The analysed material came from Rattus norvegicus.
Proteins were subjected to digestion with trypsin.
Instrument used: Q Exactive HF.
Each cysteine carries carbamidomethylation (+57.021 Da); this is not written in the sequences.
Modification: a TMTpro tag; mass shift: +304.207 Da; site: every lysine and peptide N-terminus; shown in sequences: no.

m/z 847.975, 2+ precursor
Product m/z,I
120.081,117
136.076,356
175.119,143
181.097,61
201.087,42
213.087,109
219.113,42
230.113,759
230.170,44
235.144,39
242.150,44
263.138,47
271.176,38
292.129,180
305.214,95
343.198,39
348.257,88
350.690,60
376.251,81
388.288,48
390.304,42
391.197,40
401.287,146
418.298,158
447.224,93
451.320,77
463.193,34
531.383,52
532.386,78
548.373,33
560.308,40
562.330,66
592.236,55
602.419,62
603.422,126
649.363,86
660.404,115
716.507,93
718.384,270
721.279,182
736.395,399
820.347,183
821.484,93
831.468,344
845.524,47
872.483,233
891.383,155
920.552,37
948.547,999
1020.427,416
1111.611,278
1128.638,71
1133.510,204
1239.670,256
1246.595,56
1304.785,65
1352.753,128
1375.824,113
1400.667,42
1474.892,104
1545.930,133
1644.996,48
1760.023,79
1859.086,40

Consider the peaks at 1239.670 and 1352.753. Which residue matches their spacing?
Delta = 113.083; match: leucine or isoleucine (L/I) (residue mass 113.084).

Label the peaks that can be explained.
y2 at 230.113; y3 at 343.198; b1 at 376.251; b2 at 562.330; b3 at 649.363; b4 at 736.395; b6 at 948.547; b7 at 1111.611; b8 at 1239.670; b9 at 1352.753; y2-NH3 at 213.087; b4-H2O at 718.384; b5-H2O at 831.468; a1 at 348.257; a6 at 920.552; internal-VY-CO at 235.144; internal-QL at 242.150; internal-VY at 263.138; internal-YQ at 292.129; internal-VYQ at 391.197; imm Y at 136.076; whole tag at 305.214

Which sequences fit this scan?
#1 AWSSIVYQLIPN: 0.99

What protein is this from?
Ras-related GTP-binding protein A (Rraga, Q63486), residues 172 to 183; it is shared, with other genes numbering 1.

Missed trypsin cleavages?
No site was missed.

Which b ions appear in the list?
b1, b2, b3, b4, b6, b7, b8 and b9.